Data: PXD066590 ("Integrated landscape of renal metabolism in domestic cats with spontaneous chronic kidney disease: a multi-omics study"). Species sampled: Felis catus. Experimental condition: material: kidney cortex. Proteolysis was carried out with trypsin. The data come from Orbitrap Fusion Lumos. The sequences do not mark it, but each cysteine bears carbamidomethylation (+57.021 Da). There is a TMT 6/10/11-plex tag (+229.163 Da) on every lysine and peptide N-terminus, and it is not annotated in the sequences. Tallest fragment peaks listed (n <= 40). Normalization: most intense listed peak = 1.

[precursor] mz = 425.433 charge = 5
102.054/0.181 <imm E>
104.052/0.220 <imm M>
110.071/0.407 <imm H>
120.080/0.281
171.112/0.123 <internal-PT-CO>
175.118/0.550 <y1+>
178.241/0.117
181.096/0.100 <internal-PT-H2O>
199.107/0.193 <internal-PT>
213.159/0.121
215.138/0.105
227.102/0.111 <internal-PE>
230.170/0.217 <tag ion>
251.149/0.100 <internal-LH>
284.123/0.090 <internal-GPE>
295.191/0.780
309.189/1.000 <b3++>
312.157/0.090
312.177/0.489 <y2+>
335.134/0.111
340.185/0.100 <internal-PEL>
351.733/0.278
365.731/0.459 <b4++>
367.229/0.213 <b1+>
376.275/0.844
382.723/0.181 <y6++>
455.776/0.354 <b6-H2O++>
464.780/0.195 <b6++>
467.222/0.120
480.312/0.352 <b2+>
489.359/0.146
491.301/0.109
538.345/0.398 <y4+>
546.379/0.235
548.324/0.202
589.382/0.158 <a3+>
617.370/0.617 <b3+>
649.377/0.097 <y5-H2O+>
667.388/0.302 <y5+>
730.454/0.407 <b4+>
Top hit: HLHIPTMENGPELIHR
Chance of being right: 99%
Calculated monoisotopic mass: 2122.1309 Da
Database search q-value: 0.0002
Protein: Branched-chain-amino-acid aminotransferase (BCAT2, A0ABI8AA92)
Observed mass: 2122.129 Da
Stretches of unproven order: P5-T6, M7-G10